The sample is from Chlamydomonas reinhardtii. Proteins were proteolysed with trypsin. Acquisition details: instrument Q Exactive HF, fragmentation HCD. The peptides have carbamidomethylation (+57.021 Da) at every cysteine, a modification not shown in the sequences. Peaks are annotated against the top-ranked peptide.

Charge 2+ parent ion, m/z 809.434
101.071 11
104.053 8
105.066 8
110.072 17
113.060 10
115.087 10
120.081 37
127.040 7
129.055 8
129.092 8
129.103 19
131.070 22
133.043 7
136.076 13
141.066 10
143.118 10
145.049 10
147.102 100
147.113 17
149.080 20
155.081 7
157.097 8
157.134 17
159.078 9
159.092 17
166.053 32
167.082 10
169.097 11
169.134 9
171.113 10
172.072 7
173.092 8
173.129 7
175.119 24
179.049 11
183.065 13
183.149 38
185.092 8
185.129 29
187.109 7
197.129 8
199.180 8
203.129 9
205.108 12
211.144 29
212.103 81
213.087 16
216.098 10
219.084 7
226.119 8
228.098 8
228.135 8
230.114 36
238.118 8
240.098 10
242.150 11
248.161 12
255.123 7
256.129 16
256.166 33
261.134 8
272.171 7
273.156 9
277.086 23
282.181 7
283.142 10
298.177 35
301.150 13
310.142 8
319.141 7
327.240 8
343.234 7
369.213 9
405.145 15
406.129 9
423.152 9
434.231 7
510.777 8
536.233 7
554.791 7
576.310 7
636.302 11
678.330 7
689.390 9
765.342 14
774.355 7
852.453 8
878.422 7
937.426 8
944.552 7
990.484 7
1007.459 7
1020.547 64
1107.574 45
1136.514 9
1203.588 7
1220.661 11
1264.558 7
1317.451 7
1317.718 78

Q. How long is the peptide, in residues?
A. It contains 17 residues.

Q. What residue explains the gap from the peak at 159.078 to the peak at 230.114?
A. The gap equals 71.036 and corresponds to alanine (A), which has a residue mass of 71.037.

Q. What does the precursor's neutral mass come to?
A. Neutral mass: 1616.853 Da; formula: (m/z − 1.00728) × 2.

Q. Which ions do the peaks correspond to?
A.
175.119,y1
576.310,y6
689.390,y7
852.453,y8
1020.547,y10
510.777,y10++
1107.574,y11
1220.661,y12
1317.718,y13
159.078,b2
230.114,b3
301.150,b4
141.066,b2-H2O
212.103,b3-H2O
283.142,b4-H2O
273.156,a4
238.118,int. SPA-H2O
256.129,int. SPA
282.181,int. API
298.177,int. PIS
369.213,int. APIS
136.076,Y immonium

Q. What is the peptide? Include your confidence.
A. GTAAPISPAYLTSAAAR
Reliability: very strong, 99%

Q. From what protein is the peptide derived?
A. Uncharacterized protein (CHLRE_09g392867v5, A0A2K3DCH9), residues 1356 to 1372 (other genes whose proteins hold it: 1).

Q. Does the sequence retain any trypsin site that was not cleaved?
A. Zero.

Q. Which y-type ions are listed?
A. y1, y6, y7, y8, y10, y11, y12 and y13.

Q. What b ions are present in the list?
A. b2, b3 and b4.